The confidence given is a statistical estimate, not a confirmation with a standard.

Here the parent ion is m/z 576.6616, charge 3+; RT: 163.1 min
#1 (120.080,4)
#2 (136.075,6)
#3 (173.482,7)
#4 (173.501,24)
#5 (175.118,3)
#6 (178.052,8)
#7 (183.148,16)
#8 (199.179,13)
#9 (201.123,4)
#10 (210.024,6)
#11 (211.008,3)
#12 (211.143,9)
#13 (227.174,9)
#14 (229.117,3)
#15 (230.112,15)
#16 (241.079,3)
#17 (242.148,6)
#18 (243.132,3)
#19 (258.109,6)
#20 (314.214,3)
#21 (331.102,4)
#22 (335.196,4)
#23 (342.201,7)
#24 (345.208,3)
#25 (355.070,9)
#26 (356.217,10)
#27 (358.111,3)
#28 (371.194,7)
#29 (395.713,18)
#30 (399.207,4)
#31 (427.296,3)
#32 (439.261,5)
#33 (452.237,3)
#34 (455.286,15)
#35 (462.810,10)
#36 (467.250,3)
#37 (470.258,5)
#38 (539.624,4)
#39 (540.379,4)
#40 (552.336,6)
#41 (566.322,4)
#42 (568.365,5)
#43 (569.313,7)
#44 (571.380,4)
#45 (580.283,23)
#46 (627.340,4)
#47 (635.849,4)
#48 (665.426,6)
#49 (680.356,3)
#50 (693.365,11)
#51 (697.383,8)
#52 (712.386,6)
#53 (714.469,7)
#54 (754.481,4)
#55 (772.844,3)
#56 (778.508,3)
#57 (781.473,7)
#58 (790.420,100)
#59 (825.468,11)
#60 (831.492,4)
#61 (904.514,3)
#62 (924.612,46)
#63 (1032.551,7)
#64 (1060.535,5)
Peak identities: 136.075 = Y immonium, 175.118 = y1, 183.148 = LP-CO internal, 199.179 = a2, 201.123 = EV-CO internal, 211.143 = LP internal, 227.174 = b2, 229.117 = EV internal, 230.112 = QE-CO internal, 242.148 = LQ internal, 243.132 = LE internal, 258.109 = QE internal, 342.201 = LEV internal, 356.217 = b3, 371.194 = LQE internal, 395.713 = y6^2, 455.286 = b4, 470.258 = EVLQ internal, 568.365 = b5, 580.283 = y4, 693.365 = y5, 790.420 = y6, 825.468 = b7, 1032.551 = y8
Leading candidate: ILEVLQELPIQNYR
Certainty: confident
Alternative assignments: none
Modifications: none
Elemental formula: C79H130N20O23
Monoisotopic mass: 1726.9618 Da
Precursor mass error: +0.7 ppm
Backbone bonds with an ion: 10 of 13
Source protein: Rho GTPase-activating protein 30 (Arhgap30, Q640N3)
Organism: Mus musculus
Residues the ladder does not order: Q11-Y13

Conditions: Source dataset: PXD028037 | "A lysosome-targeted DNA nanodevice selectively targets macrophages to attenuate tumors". The material is from Mus musculus. Cells lysed in 4% sodium deoxycholate, reduced with DTT, alkylated with iodoacetamide, trypsin digested overnight, SDC removed by TFA precipitation, desalted on Oasis HLB µElution plate; LC-MS/MS on Orbitrap Fusion Lumos. Enzyme: trypsin. Instrument used: Orbitrap Fusion Lumos. Fragmentation used: HCD.